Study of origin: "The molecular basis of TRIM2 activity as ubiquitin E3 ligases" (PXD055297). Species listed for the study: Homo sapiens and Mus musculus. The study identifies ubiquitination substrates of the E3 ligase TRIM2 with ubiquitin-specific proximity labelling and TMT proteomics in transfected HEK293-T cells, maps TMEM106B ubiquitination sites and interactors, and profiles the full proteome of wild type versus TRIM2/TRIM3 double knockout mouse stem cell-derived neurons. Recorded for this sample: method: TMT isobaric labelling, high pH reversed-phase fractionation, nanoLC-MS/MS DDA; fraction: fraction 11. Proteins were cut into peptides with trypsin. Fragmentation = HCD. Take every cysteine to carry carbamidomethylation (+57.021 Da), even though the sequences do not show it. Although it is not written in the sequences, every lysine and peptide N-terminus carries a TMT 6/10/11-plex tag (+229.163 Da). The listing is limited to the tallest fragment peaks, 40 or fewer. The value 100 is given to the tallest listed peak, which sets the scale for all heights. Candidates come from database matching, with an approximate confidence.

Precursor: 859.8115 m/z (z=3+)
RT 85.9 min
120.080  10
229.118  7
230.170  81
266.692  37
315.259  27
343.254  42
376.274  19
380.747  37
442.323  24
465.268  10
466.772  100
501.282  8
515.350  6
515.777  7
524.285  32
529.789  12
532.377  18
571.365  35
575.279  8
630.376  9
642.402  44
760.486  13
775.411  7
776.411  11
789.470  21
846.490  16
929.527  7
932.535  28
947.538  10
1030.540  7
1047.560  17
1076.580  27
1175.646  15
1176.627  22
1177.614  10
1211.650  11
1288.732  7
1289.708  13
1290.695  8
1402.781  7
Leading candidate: IVEAFGTEVLLEN[Deamidated]GDIDRK
ID confidence: confident, 99%
Elemental formula: C109[13C]8H191N25[15N]2O37
Theoretical neutral mass: 2576.4103 Da
Precursor error: +0.9 ppm
From protein: Dephospho-CoA kinase domain-containing protein (Dcakd, Q8BHC4)
Species: Mus musculus
Measured neutral mass: 2576.413 Da
Fragment assignments: 120.080 (imm. F), 229.118 (internal VE), 230.170 (tag ion), 266.692 (y2++), 315.259 (a1), 343.254 (b1), 376.274 (y1), 380.747 (y4++), 442.323 (b2), 466.772 (y6++), 515.350 (y2-NH3), 515.777 (y7-NH3++), 524.285 (y7++), 532.377 (y2), 571.365 (b3), 630.376 (y3-NH3), 642.402 (b4), 760.486 (y4), 789.470 (b5), 846.490 (b6), 929.527 (b7-H2O), 932.535 (y6), 947.538 (b7), 1030.540 (y7-NH3), 1047.560 (y7), 1076.580 (b8), 1175.646 (b9), 1288.732 (b10), 1402.781 (y10)